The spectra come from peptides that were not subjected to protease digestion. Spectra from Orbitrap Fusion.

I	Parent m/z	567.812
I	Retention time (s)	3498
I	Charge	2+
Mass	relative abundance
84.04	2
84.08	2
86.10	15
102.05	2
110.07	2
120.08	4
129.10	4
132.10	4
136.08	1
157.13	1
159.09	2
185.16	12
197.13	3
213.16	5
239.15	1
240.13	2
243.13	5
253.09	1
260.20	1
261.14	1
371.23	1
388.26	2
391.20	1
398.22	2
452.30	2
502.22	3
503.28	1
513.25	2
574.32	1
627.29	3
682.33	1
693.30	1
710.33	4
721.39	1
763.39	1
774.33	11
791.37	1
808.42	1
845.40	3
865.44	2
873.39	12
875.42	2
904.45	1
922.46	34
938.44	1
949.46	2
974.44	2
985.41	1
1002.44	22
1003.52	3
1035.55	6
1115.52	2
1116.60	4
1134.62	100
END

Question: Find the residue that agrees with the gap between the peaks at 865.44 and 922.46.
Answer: Observed 57.02, residue mass 57.02, matched to glycine (G).

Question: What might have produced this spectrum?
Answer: VLGGSFADQKI
Confidence: 0.99

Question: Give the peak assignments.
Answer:
ion	m/z
y1	132.10
y2	260.20
y3	388.26
y4	503.28
y5	574.32
y6	721.39
y7	808.42
y8	865.44
y9	922.46
y10	1035.55
b2	213.16
b10	1003.52
y3-17	371.23
y9-18	904.45
a2	185.16
precursor	1134.62
immonium Q-17	84.04
immonium K-17	84.08
immonium L/I	86.10
immonium F	120.08
Probable co-eluting peptide: FLHDNM[+15.9949]VEI, 2+, precursor 567.27. Ions: y2 261.14, b3 398.22, b4 513.25, b5 627.29, b6 774.33, b7 873.39, b8 1002.44